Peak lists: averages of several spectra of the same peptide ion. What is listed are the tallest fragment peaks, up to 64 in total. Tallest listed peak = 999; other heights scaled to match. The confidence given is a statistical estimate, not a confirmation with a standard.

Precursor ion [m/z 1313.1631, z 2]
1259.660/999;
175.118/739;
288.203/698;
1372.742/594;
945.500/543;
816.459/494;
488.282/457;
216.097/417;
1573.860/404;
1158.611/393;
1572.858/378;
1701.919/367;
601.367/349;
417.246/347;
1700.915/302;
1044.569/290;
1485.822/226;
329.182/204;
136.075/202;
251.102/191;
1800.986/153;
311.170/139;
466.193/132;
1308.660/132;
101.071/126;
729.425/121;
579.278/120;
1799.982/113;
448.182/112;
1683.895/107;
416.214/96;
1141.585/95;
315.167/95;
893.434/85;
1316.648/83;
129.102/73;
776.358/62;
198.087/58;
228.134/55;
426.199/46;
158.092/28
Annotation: 175.118 = y1 +R, 288.203 = y2 +I, 417.246 = y3 +E, 488.282 = y4 +A, 601.367 = y5 +L, 729.425 = y6 +Q, 816.459 = y7 +S, 945.500 = y8 +E, 1044.569 = y9 +V, 1158.611 = y10 +N, 1259.660 = y11 +T, 1372.742 = y12 +I, 1485.822 = y13 +L, 1572.858 = y14 +S, 1700.915 = y15 +Q, 251.102 = b2 +YS, 466.193 = b4 +SQ, 579.278 = b5 +L, 158.092 = y1-NH3, 1141.585 = y10-NH3, 1683.895 = y15-NH3, 448.182 = b4-H2O, 776.358 = b7-H2O, 198.087 = internal SQ-H2O, 216.097 = internal SQ, 311.170 = internal SQL-H2O, 315.167 = internal TNV, 329.182 = internal SQL, 416.214 = internal SSQL, 101.071 = immonium Q, 136.075 = immonium Y, 1573.860 = y14 iso1, 1701.919 = y15 iso1
Proposed peptides: {"YSSQLSQMQSLITNVESQLAEIR": "very high"}
Modifications: none; Monoisotopic mass: 2624.3116 Da; Backbone bonds with an ion: 18 of 22; Order not shown by the fragments: Y1-S2, S3-Q4, S6-M8

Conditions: The sample is from Homo sapiens. The peptide ions were fragmented by HCD.